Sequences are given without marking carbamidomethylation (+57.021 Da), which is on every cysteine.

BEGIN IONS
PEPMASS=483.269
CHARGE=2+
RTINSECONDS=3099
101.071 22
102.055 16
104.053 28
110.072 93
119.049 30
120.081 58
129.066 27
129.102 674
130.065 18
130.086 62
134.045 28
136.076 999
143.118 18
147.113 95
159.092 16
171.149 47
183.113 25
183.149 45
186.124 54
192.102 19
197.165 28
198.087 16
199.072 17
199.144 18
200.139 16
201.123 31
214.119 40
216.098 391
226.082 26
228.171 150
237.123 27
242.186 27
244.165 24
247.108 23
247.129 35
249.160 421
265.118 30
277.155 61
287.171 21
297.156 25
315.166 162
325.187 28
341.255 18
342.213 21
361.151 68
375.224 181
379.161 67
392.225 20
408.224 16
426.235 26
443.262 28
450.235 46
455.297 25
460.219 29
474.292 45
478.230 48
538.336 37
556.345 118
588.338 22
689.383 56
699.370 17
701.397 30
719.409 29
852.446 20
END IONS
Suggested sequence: IYTNVKID [99%]
Calculated mass: 964.5229 Da | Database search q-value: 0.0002 | Measured neutral mass: 964.523 Da | Order not fixed by the main ion series: none
Peak identities: 136.076 (imm. Y) | 249.160 (a2) | 375.224 (y3) | 315.166 (internal TNV) | 361.151 (internal YTN-H2O) | 379.161 (internal YTN) | 277.155 (b2) | 689.383 (y6) | 478.230 (internal YTNV) | 474.292 (y4) | 247.129 (y2) | 701.397 (b6-H2O) | 719.409 (b6) | 443.262 (internal TNVK) | 134.045 (y1) | 455.297 (internal NVKI) | 297.156 (internal TNV-H2O) | 588.338 (y5) | 342.213 (internal NVK) | 852.446 (y7) | 341.255 (internal VKI)

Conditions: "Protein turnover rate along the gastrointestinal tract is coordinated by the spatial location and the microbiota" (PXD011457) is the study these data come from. Source organism: Mus musculus. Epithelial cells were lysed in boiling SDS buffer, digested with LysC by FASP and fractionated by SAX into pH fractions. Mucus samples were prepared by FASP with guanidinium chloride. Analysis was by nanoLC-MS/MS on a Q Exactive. Precursors were fragmented using HCD.